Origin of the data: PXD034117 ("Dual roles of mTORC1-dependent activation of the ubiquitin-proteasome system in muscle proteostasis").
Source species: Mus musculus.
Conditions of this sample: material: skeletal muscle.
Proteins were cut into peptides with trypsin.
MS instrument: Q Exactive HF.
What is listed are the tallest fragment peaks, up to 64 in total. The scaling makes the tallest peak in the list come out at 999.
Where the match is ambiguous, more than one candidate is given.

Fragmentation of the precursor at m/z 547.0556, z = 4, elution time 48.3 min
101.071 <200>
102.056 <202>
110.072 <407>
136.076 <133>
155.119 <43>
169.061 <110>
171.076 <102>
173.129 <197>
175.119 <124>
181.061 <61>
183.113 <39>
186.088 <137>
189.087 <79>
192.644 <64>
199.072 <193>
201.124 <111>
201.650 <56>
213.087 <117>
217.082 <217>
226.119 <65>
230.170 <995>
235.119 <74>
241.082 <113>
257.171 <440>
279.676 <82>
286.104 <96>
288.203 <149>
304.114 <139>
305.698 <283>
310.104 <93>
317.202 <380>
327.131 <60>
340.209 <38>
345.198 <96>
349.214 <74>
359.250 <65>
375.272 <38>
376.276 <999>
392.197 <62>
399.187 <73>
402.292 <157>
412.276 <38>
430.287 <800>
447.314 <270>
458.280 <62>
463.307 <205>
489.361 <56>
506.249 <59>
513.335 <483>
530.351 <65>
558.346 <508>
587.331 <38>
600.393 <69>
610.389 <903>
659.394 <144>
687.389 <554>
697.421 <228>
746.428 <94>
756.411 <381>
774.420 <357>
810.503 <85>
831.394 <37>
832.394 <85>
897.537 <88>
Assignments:
immonium Q	101.071
immonium E	102.056
immonium H	110.072
SL-CO internal	173.129
SL-H2O internal	183.113
GQ internal	186.088
ES-CO internal	189.087
ES-H2O internal	199.072
SL internal	201.124
ES internal	217.082
tag ion	230.170
PH internal	235.119
y2^2	257.171
SES-H2O internal	286.104
SES internal	304.114
y3^2	305.698
b1	317.202
y4-H2O^2	340.209
y4^2	349.214
y1-NH3	359.250
y1	376.276
a2	402.292
b2-H2O	412.276
b2	430.287
y2	513.335
a3	530.351
b3	558.346
y3	610.389
a4	659.394
b4	687.389
y4	697.421
a5	746.428
b5-H2O	756.411
b5	774.420
y5	810.503
y6	897.537
Shortlist:
- (tmt)-SIQESLGQSESLSPHK(tmt) (confidence 99%)
Mods: a TMT 6/10/11-plex tag on the N-terminus and a TMT 6/10/11-plex tag on K16 | Chemical formula: C88[13C]8H159N23[15N]2O32 | Precursor error: +6.4 ppm | Precursor neutral mass: 2184.193 Da | Residues whose order the peaks leave open: L6-E10